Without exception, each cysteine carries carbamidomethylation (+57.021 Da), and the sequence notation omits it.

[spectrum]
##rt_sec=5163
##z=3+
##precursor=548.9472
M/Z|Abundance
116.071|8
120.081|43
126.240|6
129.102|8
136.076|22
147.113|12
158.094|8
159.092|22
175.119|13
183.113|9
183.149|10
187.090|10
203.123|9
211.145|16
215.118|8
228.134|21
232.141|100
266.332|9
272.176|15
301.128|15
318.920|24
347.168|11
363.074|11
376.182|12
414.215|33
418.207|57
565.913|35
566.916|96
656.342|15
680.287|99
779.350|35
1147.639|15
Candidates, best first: {"LNWIEPLVMMADGR": "very strong, 99%"}
PTMs: none
Chemical formula: C73H117N19O20S2
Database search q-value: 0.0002
Precursor neutral mass: 1643.820 Da
Stretches of unproven order: L1-N2, I4-E5, P6-L7
Matched peaks: y(2) (232.141) | y(6) (680.287) | y(4) (418.207) | y(7) (779.350) | b(3) (414.215) | W immonium (159.092) | b(2) (228.134) | internal PL (211.145) | b(5) (656.342) | internal NW (301.128) | y(1) (175.119) | y(3) (347.168) | internal PL-CO (183.149) | y(1)-NH3 (158.094)

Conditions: Digestion was done with trypsin. Fragmentation mode: HCD.